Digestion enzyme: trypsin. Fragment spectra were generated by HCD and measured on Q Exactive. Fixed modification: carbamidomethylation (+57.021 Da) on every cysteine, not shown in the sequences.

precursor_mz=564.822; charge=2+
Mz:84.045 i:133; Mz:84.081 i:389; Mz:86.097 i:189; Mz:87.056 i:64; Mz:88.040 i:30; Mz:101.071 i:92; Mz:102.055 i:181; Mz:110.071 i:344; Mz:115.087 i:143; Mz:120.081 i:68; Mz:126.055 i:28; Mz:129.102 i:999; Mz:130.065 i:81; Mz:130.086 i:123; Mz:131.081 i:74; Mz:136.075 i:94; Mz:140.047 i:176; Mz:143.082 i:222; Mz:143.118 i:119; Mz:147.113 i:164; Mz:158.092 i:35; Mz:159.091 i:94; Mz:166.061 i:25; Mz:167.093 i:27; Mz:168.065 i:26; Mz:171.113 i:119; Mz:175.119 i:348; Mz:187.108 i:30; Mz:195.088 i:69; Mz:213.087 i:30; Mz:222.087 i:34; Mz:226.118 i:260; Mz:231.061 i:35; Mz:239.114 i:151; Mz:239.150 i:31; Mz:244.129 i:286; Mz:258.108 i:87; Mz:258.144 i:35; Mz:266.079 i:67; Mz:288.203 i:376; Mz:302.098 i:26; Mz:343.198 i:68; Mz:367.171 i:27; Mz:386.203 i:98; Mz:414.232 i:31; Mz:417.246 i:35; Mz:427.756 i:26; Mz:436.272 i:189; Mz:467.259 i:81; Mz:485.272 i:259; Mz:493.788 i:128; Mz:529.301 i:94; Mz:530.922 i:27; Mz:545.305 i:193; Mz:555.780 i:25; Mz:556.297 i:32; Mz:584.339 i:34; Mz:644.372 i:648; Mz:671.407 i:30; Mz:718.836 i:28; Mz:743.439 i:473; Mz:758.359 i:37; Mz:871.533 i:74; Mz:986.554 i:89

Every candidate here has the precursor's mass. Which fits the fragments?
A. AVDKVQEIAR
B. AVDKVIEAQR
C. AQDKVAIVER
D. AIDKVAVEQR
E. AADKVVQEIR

It is E, AADKVVQEIR.

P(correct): 99%
Peak assignments: 644.372 = y_5; 743.439 = y_6; 84.081 = imm K-NH3; 288.203 = y_2; 175.119 = y_1; 244.129 = int(DK); 485.272 = b_5; 143.082 = b_2; 545.305 = y_4; 86.097 = imm L/I; 436.272 = y_7^2; 102.055 = imm E; 115.087 = a_2; 84.045 = imm E-H2O; 493.788 = y_8^2; 386.203 = b_4; 529.301 = y_9^2; 101.071 = imm Q; 986.554 = y_8; 258.108 = b_3; 467.259 = b_5-H2O; 871.533 = y_7; 343.198 = int(DKV); 417.246 = y_3; 158.092 = y_1-NH3; 584.339 = b_6; 414.232 = int(ADKV); 88.040 = imm D; 427.756 = y_7-NH3^2